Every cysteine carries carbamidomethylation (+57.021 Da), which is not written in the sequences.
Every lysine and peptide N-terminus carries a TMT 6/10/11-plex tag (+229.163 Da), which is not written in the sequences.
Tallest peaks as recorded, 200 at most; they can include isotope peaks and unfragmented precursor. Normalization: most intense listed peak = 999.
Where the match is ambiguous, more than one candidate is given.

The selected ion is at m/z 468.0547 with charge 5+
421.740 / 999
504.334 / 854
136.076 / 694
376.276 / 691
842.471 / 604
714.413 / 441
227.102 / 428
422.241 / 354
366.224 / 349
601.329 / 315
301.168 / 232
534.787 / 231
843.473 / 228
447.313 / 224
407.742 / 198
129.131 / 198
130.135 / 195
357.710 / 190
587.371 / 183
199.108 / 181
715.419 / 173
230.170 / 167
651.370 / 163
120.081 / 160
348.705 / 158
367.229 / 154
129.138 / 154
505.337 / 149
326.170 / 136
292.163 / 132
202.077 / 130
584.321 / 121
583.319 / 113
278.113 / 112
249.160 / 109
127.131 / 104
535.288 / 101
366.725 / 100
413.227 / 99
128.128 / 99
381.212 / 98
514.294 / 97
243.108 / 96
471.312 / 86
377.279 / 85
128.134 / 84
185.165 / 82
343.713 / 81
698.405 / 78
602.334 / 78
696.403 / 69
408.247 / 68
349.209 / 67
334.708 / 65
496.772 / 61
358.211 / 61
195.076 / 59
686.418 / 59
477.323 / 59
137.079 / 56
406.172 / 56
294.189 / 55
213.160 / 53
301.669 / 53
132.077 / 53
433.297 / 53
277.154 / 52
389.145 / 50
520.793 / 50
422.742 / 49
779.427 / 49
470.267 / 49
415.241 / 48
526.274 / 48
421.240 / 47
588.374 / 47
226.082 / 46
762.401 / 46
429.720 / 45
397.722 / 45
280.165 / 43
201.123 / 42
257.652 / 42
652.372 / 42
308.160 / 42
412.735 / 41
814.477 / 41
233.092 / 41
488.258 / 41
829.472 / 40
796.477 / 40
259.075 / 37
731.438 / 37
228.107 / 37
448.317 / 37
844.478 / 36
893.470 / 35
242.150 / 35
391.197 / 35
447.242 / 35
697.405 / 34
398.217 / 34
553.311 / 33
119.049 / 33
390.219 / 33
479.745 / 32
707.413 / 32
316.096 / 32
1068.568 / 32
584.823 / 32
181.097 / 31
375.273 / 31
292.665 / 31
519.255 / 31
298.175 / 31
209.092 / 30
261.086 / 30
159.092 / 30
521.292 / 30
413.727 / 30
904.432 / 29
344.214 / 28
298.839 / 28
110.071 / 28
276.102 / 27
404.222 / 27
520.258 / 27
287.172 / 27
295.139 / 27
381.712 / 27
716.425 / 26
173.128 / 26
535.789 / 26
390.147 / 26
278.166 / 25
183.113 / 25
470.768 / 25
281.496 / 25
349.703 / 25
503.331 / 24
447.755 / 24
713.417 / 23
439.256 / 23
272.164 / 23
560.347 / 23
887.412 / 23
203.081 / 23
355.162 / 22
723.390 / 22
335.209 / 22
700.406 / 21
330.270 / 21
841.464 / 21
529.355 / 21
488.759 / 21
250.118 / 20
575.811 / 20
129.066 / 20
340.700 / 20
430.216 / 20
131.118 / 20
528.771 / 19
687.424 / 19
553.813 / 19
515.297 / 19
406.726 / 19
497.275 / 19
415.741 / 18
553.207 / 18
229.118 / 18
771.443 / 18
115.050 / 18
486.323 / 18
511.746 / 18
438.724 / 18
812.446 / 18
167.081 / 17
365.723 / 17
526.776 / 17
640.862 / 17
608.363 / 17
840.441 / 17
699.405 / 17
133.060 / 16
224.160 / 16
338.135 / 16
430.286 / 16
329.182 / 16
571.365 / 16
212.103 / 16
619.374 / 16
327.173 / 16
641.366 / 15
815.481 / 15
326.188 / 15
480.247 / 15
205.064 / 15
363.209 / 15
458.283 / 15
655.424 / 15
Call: HFSLQPEVLYNQM[Oxidation]GAK (prob. 99%)
Modifications: oxidation on M13; Molecular formula: C100[13C]8H168N24[15N]2O29S; Calculated monoisotopic mass: 2335.2400 Da; Error: -1.2 ppm; Matched intensity: 78%; Bond coverage: 14 of 15; Protein: PorT family protein (EU348_10875, A0A411DMS7); Precursor neutral mass: 2335.237 Da; Residues whose order the peaks leave open: H1-F2
Peak identities: 110.071: immonium H | 120.081: immonium F | 127.131: tag reporter | 128.128: tag reporter | 128.134: tag reporter | 129.066: internal GA | 129.131: tag reporter | 129.138: tag reporter | 130.135: tag reporter | 136.076: immonium Y | 137.079: immonium Y isotope | 173.128: internal SL-CO | 183.113: internal SL-H2O | 185.165: internal VL-CO | 199.108: internal PE-CO | 201.123: internal SL | 205.064: internal M[Oxidation]G | 209.092: internal PE-H2O | 213.160: internal VL | 224.160: y2++ | 227.102: internal PE | 228.107: internal PE isotope | 229.118: internal EV | 230.170: tag ion | 242.150: internal LQ | 243.108: internal NQ | 249.160: internal LY-CO | 250.118: internal YN-CO | 257.652: b2++ | 276.102: internal QM[Oxidation] | 277.154: internal LY | 278.113: internal YN | 292.163: b3-H2O++ | 292.665: b3-H2O++ isotope | 294.189: y4-CH4SO++ | 301.168: b3++ | 301.669: b3++ isotope | 308.160: internal PEV-H2O | 326.170: internal PEV | 326.188: y4++ | 327.173: internal PEV isotope | 329.182: internal SLQ | 348.705: b4-H2O++ | 349.209: b4-H2O++ isotope | 355.162: internal QPE | 357.710: b4++ | 358.211: b4++ isotope | 376.276: y1 | 377.279: y1 isotope | 390.147: internal NQM[Oxidation] | 390.219: y5++ | 391.197: internal LYN | 406.172: internal YNQ | 412.735: b5-H2O++ | 413.227: b5-NH3++ | 413.727: b5-NH3++ isotope | 415.241: y6-CH4SO++ | 415.741: y6-CH4SO++ isotope | 421.740: b5++ | 422.241: b5++ isotope | 422.742: b5++ 2nd isotope | 430.286: y2-NH3 | 438.724: y6-NH3++ | 439.256: internal PEVL | 447.242: y6++ | 447.313: y2 | 448.317: y2 isotope | 470.267: b6++ | 470.768: b6++ isotope | 486.323: y3-H2O | 496.772: y7-CH4SO++ | 497.275: y7-CH4SO++ isotope | 504.334: y3 | 505.337: y3 isotope | 514.294: b2 | 515.297: b2 isotope | 519.255: internal LYNQ | 526.274: b7-NH3++ | 526.776: b7-NH3++ isotope | 528.771: y7++ | 534.787: b7++ | 535.288: b7++ isotope | 535.789: b7++ 2nd isotope | 553.207: internal YNQM[Oxidation] | 575.811: b8-NH3++ | 583.319: b3-H2O | 584.321: b8++ | 584.823: b8++ isotope | 587.371: y4-CH4SO | 588.374: y4-CH4SO isotope | 601.329: b3 | 602.334: b3 isotope | 640.862: b9++ | 641.366: b9++ isotope | 651.370: y4 | 652.372: y4 isotope | 686.418: a4 | 687.424: a4 isotope | 696.403: b4-H2O | 697.405: b4-H2O isotope | 714.413: b4 | 715.419: b4 isotope | 716.425: b4 2nd isotope | 762.401: y5-NH3 | 779.427: y5 | 814.477: a5 | 815.481: a5 isotope | 829.472: y6-CH4SO | 842.471: b5 | 843.473: b5 isotope | 844.478: b5 2nd isotope | 893.470: y6 | 1068.568: b7

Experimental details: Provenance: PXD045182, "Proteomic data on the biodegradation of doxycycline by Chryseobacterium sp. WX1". The biological material was derived from Chryseobacterium sp. P567. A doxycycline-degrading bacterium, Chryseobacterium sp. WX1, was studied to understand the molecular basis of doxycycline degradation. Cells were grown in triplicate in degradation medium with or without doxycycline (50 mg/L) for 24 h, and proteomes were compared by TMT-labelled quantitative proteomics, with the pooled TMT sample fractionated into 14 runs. The sample: strain: WX1; material: cells; time: 24 h; medium: doxycycline degradation medium. The digesting enzyme was trypsin. For these measurements the instrument was Orbitrap Exploris 480 and fragmentation was done by HCD.